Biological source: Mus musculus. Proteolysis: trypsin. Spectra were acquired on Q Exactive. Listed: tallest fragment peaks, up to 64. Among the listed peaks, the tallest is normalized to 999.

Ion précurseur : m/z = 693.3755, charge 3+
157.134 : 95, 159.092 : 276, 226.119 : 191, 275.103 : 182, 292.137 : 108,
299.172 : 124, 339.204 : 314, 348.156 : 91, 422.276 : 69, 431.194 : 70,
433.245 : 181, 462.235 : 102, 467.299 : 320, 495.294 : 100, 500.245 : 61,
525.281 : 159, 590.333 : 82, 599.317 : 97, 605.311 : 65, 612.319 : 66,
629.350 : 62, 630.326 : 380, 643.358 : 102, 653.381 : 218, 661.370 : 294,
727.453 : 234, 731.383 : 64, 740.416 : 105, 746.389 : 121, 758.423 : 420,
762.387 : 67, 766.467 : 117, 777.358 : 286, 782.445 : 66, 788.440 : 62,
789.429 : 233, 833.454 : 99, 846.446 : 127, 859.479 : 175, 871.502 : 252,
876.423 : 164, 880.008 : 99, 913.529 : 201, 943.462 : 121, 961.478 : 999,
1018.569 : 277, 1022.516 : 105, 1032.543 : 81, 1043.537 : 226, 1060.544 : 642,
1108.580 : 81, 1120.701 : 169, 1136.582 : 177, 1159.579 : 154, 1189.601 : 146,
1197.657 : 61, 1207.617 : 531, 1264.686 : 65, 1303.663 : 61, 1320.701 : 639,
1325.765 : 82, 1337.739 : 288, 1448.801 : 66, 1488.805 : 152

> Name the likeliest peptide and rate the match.
#1 ALNYKAQGDVFIKPQLWS | 99%

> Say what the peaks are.
b9 at 961.478, b10 at 1060.544, b12 at 1320.701, b11 at 1207.617, y6 at 758.423, y5 at 630.326, int IKPQ at 467.299, int PQL at 339.204, b6 at 661.370, y8 at 1018.569, imm W at 159.092, y7 at 871.502, b7 at 789.429, int PQ at 226.119, int PQLW at 525.281, y13 at 1488.805, b11-18 at 1189.601, b8 at 846.446, b3 at 299.172, b9-18 at 943.462, y6-18 at 740.416, b4 at 462.235, b6-18 at 643.358, a2 at 157.134, b5 at 590.333, b13 at 1448.801, y5-18 at 612.319, b12-17 at 1303.663

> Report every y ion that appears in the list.
y5, y6, y7, y8 and y13.